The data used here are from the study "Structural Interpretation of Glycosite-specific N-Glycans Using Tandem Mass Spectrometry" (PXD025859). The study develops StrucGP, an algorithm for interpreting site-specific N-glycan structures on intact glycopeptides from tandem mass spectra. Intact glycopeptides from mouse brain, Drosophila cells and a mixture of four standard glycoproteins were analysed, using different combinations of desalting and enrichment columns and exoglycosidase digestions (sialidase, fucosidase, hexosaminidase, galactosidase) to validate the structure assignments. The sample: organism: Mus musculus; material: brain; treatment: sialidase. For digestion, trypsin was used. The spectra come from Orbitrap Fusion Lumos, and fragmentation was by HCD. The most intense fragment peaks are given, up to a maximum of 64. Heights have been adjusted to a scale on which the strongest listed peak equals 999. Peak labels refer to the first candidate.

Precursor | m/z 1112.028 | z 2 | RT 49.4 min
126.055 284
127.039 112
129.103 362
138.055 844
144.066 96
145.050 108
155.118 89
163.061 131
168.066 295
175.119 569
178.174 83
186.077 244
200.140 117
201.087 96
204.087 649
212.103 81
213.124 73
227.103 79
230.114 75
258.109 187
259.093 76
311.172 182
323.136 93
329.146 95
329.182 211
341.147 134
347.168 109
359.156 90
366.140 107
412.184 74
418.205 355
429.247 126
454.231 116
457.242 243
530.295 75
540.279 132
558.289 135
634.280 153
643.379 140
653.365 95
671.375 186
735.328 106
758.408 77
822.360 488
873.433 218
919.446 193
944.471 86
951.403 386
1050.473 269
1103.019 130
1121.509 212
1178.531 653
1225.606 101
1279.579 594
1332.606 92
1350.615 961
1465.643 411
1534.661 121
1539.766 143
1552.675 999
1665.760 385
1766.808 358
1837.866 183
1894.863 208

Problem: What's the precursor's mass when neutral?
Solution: The expression (m/z − 1.00728) × 2 evaluates to 2222.041 Da.

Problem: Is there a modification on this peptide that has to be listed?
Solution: Reportable modification: yes; deamidation on N9 and deamidation on Q19.

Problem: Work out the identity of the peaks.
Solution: y1+ = 175.119; y3+ = 347.168; y4+ = 418.205; y6+ = 634.280; y7+ = 735.328; y8+ = 822.360; y9+ = 951.403; y10+ = 1050.473; y11+ = 1121.509; y12+ = 1178.531; y13+ = 1279.579; y14+ = 1350.615; y15+ = 1465.643; y16+ = 1552.675; y17+ = 1665.760; y18+ = 1766.808; y20+ = 1894.863; b2+ = 200.140; b3+ = 329.182; b5+ = 457.242; b6+ = 558.289; b7+ = 671.375; b8+ = 758.408; b9+ = 873.433; b10+ = 944.471; y14-H2O+ = 1332.606; y16-H2O+ = 1534.661; b3-H2O+ = 311.172; b6-H2O+ = 540.279; b7-H2O+ = 653.365; a5+ = 429.247; a6+ = 530.295; a7+ = 643.379; p-H2O++ = 1103.019; internal AE = 201.087; internal GAT-H2O = 212.103; internal GAT = 230.114; internal AEG = 258.109; internal AEGA = 329.146; internal EGAT = 359.156

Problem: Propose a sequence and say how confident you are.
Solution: KAEGATLSN[+0.9840]ATGAVESTSQ[+0.9840]AGDR
How sure: confident

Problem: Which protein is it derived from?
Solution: Protein kinase C and casein kinase substrate in neurons protein 1 (Pacsin1, Q61644, Mus musculus), residues 319 to 341.

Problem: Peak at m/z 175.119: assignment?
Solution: Ion: y1+. m/z: 175.119. Corresponds to the last residue (R), charge 1+.